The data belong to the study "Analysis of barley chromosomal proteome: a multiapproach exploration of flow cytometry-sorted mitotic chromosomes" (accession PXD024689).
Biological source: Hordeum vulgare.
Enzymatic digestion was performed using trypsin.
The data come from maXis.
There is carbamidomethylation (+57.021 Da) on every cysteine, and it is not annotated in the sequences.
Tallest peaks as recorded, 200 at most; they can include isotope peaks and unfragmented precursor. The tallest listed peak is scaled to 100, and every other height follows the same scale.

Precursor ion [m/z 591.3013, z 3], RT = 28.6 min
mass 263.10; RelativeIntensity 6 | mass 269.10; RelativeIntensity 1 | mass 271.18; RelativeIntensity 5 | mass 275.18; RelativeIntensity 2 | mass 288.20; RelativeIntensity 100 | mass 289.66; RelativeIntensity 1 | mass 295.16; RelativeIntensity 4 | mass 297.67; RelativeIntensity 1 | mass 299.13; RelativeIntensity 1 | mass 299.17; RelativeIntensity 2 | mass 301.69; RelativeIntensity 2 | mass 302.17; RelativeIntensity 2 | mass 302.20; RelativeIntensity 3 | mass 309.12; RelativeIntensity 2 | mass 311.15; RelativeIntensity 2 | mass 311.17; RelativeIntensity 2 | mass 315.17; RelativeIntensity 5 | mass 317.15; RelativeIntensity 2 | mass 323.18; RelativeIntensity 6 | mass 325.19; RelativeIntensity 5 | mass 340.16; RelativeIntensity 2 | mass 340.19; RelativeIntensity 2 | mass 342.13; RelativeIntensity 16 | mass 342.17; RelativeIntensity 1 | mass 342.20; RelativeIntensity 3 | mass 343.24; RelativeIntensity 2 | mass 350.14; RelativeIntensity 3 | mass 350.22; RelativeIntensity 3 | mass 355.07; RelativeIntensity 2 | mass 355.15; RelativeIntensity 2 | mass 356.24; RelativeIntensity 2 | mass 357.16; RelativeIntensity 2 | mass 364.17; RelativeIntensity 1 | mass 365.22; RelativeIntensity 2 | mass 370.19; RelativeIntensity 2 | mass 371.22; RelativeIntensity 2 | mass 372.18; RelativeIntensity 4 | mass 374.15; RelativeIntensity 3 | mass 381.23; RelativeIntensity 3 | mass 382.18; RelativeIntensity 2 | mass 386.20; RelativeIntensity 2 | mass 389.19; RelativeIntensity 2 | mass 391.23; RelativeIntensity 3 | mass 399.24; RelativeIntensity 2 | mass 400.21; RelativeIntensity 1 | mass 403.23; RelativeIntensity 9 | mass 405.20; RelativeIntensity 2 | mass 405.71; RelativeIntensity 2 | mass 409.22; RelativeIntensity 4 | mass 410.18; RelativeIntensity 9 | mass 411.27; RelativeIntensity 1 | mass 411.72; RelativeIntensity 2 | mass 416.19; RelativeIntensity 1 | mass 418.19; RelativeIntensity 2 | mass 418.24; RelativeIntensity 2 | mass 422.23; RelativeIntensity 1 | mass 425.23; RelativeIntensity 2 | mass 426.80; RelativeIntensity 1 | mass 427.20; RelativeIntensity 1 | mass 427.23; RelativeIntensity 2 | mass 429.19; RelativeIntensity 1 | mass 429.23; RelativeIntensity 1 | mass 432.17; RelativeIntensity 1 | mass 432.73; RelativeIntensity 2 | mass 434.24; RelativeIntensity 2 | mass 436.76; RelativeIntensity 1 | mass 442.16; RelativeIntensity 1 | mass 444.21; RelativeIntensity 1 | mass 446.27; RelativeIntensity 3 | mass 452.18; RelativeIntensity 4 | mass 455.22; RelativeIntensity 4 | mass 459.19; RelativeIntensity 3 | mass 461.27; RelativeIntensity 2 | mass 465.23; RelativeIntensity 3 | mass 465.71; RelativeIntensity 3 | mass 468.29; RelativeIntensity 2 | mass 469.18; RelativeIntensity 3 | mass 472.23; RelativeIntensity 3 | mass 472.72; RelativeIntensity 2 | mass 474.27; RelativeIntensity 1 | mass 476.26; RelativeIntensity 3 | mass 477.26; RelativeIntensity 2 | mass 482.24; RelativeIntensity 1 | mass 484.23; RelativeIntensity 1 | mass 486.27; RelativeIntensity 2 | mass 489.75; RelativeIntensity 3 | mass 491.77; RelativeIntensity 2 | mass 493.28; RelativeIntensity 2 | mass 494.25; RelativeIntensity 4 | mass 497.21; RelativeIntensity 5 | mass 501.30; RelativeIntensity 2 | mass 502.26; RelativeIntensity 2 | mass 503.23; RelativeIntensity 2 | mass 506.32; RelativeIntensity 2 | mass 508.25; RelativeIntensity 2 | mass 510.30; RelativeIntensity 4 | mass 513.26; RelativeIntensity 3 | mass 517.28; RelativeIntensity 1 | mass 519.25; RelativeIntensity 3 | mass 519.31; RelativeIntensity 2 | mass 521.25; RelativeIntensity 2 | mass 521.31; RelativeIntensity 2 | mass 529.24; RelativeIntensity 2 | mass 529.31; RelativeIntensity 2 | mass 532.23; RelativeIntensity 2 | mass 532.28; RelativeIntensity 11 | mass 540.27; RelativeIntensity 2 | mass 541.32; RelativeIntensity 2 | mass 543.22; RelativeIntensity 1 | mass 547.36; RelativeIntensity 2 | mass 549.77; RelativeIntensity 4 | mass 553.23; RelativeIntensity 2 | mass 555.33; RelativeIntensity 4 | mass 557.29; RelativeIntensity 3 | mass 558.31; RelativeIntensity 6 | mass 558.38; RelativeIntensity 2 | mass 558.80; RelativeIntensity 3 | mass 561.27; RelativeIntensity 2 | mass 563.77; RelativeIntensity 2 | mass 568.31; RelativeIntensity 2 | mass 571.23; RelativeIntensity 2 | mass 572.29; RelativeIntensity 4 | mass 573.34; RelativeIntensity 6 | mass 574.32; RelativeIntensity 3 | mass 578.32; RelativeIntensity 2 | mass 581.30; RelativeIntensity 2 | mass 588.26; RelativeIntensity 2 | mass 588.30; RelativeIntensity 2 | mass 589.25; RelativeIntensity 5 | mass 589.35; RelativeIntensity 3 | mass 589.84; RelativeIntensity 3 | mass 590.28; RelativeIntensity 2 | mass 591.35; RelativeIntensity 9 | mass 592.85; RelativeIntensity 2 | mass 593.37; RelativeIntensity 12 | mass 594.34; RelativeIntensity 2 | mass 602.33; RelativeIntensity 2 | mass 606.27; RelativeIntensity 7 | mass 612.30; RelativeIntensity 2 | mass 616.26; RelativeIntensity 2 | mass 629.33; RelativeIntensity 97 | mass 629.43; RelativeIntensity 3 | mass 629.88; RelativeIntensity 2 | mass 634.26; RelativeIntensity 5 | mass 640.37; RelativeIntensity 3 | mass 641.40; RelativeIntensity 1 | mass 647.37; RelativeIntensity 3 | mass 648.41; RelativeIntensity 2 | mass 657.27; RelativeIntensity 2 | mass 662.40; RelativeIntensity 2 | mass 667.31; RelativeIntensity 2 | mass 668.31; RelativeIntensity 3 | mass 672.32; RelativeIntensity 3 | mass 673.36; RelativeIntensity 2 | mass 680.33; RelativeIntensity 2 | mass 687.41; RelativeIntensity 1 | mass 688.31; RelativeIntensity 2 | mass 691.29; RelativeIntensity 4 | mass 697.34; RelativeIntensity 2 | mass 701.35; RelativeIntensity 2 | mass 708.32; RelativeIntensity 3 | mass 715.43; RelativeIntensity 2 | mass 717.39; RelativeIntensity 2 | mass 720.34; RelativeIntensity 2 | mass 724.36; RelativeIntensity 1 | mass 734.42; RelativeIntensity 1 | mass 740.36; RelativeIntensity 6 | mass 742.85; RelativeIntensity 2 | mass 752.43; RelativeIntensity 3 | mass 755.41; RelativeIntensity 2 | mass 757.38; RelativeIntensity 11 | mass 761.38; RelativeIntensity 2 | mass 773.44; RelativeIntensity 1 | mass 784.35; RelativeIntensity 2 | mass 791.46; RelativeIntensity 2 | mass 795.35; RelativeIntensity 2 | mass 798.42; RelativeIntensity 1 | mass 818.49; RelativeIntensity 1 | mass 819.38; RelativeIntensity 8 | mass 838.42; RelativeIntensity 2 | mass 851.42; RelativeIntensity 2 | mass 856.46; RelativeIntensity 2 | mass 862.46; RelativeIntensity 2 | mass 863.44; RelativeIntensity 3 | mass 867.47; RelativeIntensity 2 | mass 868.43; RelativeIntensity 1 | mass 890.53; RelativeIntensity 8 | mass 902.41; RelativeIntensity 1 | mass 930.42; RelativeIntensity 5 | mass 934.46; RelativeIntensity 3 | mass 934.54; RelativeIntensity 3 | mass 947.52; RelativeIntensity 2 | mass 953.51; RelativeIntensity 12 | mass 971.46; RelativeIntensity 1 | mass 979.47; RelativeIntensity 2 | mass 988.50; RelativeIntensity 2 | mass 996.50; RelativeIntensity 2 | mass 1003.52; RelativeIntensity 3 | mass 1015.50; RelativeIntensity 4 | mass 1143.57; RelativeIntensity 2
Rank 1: FDFSHGKPVQPEDLR (high)
Molecular formula: C80H118N22O24
Calculated monoisotopic mass: 1770.8689 Da
Precursor error: +7.4 ppm
Matched intensity: 48%
Backbone bonds with an ion: 12 of 14
Peak labels: y2 288.20, y3 403.23, y4 532.28, y5 629.33, y5++ 315.17, y6 757.38, y7 856.46, y8 953.51, y13++ 755.41, b2 263.10, b3 410.18, b4 497.21, b5 634.26, b6 691.29, b7 819.38, b9 1015.50, b9++ 508.25, b10 1143.57, b10++ 572.29, b13++ 742.85, y2-NH3 271.18, y3-NH3 386.20, y5-NH3 612.30, y6-NH3 740.36, y6-H2O++ 370.19, y12-NH3++ 673.36, b5-H2O 616.26, b10-NH3++ 563.77, a3 382.18, a5 606.27, internal HGK 323.18, internal PED 342.13, internal FSHG 429.19